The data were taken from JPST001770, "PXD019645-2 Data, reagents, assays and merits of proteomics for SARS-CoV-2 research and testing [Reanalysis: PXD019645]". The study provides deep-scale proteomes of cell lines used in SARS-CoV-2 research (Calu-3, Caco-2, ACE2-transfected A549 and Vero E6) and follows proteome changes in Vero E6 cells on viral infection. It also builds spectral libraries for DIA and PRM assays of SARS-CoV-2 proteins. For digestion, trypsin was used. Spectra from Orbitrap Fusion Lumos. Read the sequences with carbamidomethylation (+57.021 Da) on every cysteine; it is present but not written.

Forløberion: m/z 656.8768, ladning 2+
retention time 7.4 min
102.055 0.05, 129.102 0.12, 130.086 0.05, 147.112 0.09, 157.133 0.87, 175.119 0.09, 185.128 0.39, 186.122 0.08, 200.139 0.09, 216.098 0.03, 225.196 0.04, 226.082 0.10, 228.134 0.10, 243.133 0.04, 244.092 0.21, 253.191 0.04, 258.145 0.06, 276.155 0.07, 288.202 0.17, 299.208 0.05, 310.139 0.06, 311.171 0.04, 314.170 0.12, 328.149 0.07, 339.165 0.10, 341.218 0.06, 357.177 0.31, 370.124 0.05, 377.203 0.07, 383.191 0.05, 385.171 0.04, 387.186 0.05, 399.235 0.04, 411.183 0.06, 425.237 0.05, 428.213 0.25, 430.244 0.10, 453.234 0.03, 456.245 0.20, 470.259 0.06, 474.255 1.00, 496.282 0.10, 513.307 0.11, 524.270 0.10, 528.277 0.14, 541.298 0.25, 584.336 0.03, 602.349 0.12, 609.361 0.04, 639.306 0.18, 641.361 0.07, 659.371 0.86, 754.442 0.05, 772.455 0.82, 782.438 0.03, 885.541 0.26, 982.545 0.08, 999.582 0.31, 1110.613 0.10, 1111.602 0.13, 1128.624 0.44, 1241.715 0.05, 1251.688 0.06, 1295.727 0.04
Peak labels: 147.11 (y1 +K) | 276.16 (y2 +E) | 377.20 (y3 +T) | 474.26 (y4 +P) | 602.35 (y5 +K) | 659.37 (y6 +G) | 772.46 (y7 +I) | 885.54 (y8 +L) | 999.58 (y9 +N) | 1128.62 (y10 +E) | 1241.72 (y11 +I) | 185.13 (b2 +AI) | 314.17 (b3 +E) | 428.21 (b4 +N) | 541.30 (b5 +L) | 129.10 (y1-H2O) | 130.09 (y1-NH3) | 258.15 (y2-H2O) | 456.25 (y4-H2O) | 584.34 (y5-H2O) | 641.36 (y6-H2O) | 754.44 (y7-H2O) | 1110.61 (y10-H2O) | 1111.60 (y10-NH3) | 411.18 (b4-NH3) | 524.27 (b5-NH3) | 157.13 (a2) | 186.12 (internal GK) | 200.14 (internal NL-CO) | 216.10 (internal EN-CO) | 226.08 (internal EN-H2O) | 228.13 (internal NL) | 243.13 (internal IE) | 244.09 (internal EN) | 299.21 (internal IGK) | 310.14 (internal PTE-H2O) | 328.15 (internal PTE) | 339.17 (internal IEN-H2O) | 341.22 (internal NLI) | 357.18 (internal IEN) | 470.26 (internal IENL) | 102.06 (immonium E)
Proposed peptide: AIENLIGKPTEK
Estimated confidence: 99%
Mods: none; Share of listed intensity explained: 84%; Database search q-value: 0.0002; Residues the ladder does not order: none